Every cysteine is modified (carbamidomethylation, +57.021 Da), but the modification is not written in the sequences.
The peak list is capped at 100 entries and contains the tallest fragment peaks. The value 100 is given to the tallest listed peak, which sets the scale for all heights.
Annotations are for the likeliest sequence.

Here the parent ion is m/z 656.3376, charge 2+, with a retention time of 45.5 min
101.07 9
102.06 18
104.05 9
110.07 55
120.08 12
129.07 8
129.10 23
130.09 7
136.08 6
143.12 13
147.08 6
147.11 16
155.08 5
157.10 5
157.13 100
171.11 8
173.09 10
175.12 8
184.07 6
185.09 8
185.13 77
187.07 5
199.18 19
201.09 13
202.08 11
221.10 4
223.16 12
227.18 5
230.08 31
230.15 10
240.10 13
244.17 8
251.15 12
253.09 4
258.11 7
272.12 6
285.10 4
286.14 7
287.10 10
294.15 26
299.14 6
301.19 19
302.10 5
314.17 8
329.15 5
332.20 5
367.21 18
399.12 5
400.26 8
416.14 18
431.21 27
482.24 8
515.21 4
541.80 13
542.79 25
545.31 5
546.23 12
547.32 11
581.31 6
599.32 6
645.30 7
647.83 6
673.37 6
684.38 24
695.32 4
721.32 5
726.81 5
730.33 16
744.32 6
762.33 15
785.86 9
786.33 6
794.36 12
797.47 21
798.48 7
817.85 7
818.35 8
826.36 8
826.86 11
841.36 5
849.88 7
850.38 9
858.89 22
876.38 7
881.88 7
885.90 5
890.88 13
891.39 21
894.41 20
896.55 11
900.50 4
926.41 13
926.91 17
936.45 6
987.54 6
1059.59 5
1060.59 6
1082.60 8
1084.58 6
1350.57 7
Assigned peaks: 147.11 -> y(1) +K, 244.17 -> y(2) +P, 301.19 -> y(3) +G, 400.26 -> y(4) +V, 547.32 -> y(5) +F, 684.38 -> y(6) +H, 797.47 -> y(7) +I, 1082.60 -> y(10) +GEV, 541.80 -> y(10) 2+, 599.32 -> y(11) 2+ +D, 230.08 -> b(2) +ND, 287.10 -> b(3) +G, 416.14 -> b(4) +E, 515.21 -> b(5) +V, 129.10 -> y(1)-H2O, 130.09 -> y(1)-NH3, 399.12 -> b(4)-NH3, 894.41 -> b(8)-H2O, 202.08 -> a(2), 647.83 -> prec-NH3 2+, 286.14 -> internal GEV, 302.10 -> internal DGE, 102.06 -> Imm-E, 110.07 -> Imm-H, 120.08 -> Imm-F
Assignment: NDGEVIHFVGPK
How sure: 0.99
Chemical formula: C59H90N16O18
Intensity explained: 30%
Protein's organism: Ectocarpus siliculosus
Precursor neutral mass: 1310.661 Da
Probable second peptide in the scan: LAEQAERFDEMVDHM[+15.9949]K (3+), giving 185.13 -> b(2), 294.15 -> y(2), 314.17 -> b(3), 431.21 -> y(3), 546.23 -> y(4), 645.30 -> y(5)

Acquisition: This one is from Ectocarpus siliculosus. Sample details: strain: Ec32; material: histones from isolated nuclei; extract: acid-extracted histones, SDS-PAGE gel band, protease digest. The protease here was trypsin. Tandem mass spectra were obtained on Q Exactive HF-X by means of HCD fragmentation.